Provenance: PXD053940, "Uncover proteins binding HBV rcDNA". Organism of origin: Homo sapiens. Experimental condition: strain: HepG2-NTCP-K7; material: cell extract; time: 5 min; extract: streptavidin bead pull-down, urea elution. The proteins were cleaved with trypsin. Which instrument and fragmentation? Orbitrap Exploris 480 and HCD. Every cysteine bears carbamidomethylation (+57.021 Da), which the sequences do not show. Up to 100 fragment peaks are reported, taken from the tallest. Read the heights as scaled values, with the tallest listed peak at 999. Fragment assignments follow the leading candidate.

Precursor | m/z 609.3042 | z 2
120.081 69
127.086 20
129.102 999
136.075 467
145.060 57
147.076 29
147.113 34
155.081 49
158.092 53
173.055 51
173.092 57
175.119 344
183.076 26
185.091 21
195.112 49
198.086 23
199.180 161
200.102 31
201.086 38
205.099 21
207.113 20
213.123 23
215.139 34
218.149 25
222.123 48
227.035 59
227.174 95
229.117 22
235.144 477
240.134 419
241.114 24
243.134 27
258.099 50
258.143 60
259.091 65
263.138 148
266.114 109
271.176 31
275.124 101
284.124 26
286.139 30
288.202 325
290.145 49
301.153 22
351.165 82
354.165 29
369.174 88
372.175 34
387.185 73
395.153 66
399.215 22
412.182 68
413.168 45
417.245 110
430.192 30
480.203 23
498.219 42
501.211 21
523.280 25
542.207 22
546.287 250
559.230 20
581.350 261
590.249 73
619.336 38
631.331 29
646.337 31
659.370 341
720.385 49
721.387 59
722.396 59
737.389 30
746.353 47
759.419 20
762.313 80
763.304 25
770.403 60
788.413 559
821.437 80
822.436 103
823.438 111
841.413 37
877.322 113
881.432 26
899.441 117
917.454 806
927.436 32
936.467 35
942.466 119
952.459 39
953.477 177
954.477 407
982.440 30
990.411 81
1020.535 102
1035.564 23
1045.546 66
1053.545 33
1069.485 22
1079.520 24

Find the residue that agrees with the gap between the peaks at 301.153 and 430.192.
They sit 129.039 apart, and that matches glutamate (E) (residue mass 129.043).

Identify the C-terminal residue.
Arginine, symbol R.

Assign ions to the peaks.
175.119 (y1 +R) | 288.202 (y2 +I) | 417.245 (y3 +E) | 546.287 (y4 +E) | 659.370 (y5 +L) | 788.413 (y6 +E) | 917.454 (y7 +E) | 1045.546 (y8 +K) | 523.280 (y8^2) | 173.055 (b1 +(+43.01)-E) | 301.153 (b2 +K) | 430.192 (b3 +E) | 559.230 (b4 +E) | 158.092 (y1-17) | 271.176 (y2-17) | 770.403 (y6-18) | 899.441 (y7-18) | 284.124 (b2-17) | 412.182 (b3-18) | 413.168 (b3-17) | 542.207 (b4-17) | 145.060 (a1) | 354.165 (internal EEL-18) | 369.174 (internal KEE-18) | 372.175 (internal EEL) | 387.185 (internal KEE)

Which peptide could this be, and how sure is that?
(+43.01)-EKEELEEIR
Conf.: 85%

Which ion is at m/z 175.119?
The annotation at m/z 175.119 is y1, which stands for the last residue (R), charge 1+.